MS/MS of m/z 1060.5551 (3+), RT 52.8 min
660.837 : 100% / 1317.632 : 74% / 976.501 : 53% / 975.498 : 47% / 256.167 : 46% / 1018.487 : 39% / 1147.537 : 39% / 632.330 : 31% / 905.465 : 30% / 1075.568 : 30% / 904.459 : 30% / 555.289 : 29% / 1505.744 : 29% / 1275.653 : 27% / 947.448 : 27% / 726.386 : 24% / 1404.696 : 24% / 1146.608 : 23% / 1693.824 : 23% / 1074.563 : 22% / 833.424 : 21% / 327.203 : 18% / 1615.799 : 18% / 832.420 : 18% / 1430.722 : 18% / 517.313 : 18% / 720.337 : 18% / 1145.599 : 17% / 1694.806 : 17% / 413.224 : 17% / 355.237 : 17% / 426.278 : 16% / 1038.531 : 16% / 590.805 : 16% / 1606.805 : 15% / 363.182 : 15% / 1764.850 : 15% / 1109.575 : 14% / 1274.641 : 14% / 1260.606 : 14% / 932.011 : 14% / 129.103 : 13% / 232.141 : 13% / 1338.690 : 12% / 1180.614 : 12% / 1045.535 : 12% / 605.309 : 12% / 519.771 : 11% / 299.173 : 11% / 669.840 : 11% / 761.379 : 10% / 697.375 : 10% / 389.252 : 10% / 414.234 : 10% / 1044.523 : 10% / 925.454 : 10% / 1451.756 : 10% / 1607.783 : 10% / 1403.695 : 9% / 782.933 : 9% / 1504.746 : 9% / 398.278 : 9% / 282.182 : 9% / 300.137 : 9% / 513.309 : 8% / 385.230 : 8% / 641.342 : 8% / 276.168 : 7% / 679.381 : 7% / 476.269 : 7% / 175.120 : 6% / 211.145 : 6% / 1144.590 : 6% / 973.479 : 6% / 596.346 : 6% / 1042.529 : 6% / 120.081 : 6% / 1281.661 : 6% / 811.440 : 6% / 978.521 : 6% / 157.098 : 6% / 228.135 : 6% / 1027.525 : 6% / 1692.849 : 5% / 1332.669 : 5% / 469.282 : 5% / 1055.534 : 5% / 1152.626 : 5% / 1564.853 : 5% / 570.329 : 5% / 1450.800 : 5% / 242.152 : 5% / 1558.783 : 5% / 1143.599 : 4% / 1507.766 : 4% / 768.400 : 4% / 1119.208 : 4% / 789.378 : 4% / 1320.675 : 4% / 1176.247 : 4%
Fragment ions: 175.120 = y1 | 276.168 = y2 | 389.252 = y3 | 517.313 = y5 | 632.330 = y6 | 761.379 = y7 | 832.420 = y8 | 947.448 = y9 | 1018.487 = y10 | 1147.537 = y11 | 1260.606 = y12 | 1317.632 = y13 | 1430.722 = y14 | 1558.783 = y15 | 1615.799 = y16 | 300.137 = b3 | 413.224 = b4 | 925.454 = b10 | 1038.531 = b11 | 1109.575 = b12 | 1180.614 = b13 | 1281.661 = b14 | 1338.690 = b15 | 1451.756 = b16 | 1564.853 = b17 | 1027.525 = y21-NH3^2+ | 1320.675 = b15-H2O | 385.230 = a4 | 242.152 = int(GAL) | 282.182 = int(PAL) | 299.173 = int(LGQ) | 327.203 = int(ALAA)
Leading candidate: MPALPAGTDALAATGLLGQLGLEADAEDGALTR, probability 95%; PMALPAGTDALAATGLLGQLGLEADAEDGALTR, probability 5%
Modified residues: none | Molecular formula: C136H227N37O48S | Cleavages seen: 24 of 32 | From protein: Enolpyruvate transferase domain-containing protein (DVU_0843, Q72DT6) | Location: 284-316 | Taxon: Nitratidesulfovibrio vulgaris | Observed mass: 3178.643 Da | Order not fixed by the main ion series: M1-A3, P5-A10, G29-A30
Further peaks fit a co-eluting peptide: GVVVASTTEEAVAALDEIMGR, 2+, precursor 1059.55. Ions: 157.098 = b2 | 232.141 = y2 | 256.167 = b3 | 355.237 = b4 | 363.182 = y3 | 476.269 = y4 | 513.309 = b6 | 605.309 = y5 | 720.337 = y6 | 833.424 = y7 | 904.459 = y8 | 975.498 = y9 | 1044.523 = b11 | 1074.563 = y10 | 1143.599 = b12 | 1145.599 = y11 | 1274.641 = y12 | 1403.695 = y13 | 1504.746 = y14

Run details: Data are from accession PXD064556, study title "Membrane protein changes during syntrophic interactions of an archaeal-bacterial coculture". Species listed for the study: Nitratidesulfovibrio vulgaris str. Hildenborough and Methanococcus maripaludis S2. Recorded for this sample: material: whole cells; medium: CCMA medium, anaerobic, 37 °C; time: stationary phase. Digestion was done with trypsin. MS2 spectra: HCD, acquired on Orbitrap Exploris 480.